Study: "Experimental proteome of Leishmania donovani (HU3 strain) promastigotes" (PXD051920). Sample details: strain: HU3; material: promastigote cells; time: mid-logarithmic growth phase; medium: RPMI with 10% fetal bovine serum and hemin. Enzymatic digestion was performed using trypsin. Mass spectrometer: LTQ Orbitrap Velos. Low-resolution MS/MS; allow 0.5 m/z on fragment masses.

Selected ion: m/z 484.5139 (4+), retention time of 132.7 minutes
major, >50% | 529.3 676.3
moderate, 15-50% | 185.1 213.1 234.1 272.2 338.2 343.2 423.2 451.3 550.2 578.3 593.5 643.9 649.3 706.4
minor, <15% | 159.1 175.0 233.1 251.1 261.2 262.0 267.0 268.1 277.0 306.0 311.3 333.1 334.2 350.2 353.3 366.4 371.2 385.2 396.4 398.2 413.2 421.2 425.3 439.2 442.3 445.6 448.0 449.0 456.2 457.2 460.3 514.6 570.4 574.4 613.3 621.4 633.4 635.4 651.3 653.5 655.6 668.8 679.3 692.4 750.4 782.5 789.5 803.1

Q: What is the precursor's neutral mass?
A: Evaluating 4 × (m/z − 1.00728) gives 1934.026 Da.

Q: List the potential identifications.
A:
1. VLHEVATSATHLFWAPR (very high, 99%)

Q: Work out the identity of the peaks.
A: y1 at 175.0; y2 at 272.2; y3 at 343.2; y4 at 529.3; y5 at 676.3; y6 at 789.5; y8^2 at 514.6; y9^2 at 550.2; y10^2 at 593.5; y11^2 at 643.9; y12^2 at 679.3; b2 at 213.1; b3 at 350.2; b5 at 578.3; b6 at 649.3; b7 at 750.4; a2 at 185.1; a4 at 451.3; W immonium at 159.1

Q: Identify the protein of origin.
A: Eukaryotic translation initiation factor eIF2A family protein (CGC20_37435, A0A3S7WUM3), residues 484 to 500.

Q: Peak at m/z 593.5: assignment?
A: The peak at m/z 593.5 is the ion y10^2, which here means the last 10 residues (SATHLFWAPR), charge 2+.